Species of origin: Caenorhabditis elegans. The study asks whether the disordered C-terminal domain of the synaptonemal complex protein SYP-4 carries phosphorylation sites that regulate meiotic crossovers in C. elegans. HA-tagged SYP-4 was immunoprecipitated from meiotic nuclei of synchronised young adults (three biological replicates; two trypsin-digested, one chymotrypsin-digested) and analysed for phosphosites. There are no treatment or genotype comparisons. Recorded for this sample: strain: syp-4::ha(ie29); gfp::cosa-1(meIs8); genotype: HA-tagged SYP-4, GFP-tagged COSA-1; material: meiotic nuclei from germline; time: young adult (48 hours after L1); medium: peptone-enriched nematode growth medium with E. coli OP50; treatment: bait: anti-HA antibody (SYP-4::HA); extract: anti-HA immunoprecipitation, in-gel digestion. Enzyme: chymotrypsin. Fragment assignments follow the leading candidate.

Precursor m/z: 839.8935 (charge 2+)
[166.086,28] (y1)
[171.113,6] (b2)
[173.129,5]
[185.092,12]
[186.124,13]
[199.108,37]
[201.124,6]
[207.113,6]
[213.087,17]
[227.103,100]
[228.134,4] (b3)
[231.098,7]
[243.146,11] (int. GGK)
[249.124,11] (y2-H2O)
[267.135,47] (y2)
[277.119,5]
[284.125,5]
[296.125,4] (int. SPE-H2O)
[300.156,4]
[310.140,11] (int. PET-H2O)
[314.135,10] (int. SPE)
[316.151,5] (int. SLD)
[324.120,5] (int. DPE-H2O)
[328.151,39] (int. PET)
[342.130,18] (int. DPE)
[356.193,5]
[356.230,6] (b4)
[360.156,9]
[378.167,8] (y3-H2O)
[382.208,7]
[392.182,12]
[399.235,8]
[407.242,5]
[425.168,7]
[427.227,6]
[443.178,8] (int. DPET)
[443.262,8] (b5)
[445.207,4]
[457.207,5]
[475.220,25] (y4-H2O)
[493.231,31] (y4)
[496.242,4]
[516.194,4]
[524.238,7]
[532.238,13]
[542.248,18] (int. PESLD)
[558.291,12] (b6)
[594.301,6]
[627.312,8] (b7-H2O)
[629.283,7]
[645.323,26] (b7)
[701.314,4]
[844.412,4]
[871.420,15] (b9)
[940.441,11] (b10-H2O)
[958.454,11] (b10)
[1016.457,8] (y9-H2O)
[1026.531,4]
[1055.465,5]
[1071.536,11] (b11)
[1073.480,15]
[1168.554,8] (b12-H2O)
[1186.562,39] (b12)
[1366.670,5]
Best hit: IGGKSDSPESLDPETF
Probability: 0.99
Calculated mass: 1677.7734 Da; Error: -0.5 ppm; Matched intensity: 55%; Cleavages seen: 12 of 15; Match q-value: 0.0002; From protein: Protein BFR2 (aatf-1, Q9GUM5); Species: Caenorhabditis elegans